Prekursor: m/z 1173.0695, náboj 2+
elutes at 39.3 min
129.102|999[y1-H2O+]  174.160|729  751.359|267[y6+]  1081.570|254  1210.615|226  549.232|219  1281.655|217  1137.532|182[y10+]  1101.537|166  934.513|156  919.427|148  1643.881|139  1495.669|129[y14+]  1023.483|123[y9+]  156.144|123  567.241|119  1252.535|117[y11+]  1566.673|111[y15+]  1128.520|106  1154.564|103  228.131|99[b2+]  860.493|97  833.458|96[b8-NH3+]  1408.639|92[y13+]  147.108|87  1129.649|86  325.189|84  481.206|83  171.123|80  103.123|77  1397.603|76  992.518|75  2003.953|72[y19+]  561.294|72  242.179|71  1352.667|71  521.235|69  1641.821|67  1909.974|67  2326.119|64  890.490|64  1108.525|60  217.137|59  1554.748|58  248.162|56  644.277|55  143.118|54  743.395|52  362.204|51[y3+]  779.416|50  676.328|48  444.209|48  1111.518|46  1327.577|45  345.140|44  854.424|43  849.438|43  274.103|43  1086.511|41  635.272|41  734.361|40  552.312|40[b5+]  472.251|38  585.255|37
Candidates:
1) VQNPLNLASGVDNGNTPYETNK, 99%
Modifications: none | Elemental formula: C99H157N29O37 | Calculated mass: 2344.1295 Da | Error: -2.2 ppm | Backbone bonds with an ion: 11 of 21 | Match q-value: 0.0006 | Measured neutral mass: 2344.124 Da | Stretches of unproven order: V1-Q2, P4-L5, N6-L7, G10-V11, G14-T16, P17-E19, T20-K22

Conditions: The digesting enzyme was trypsin.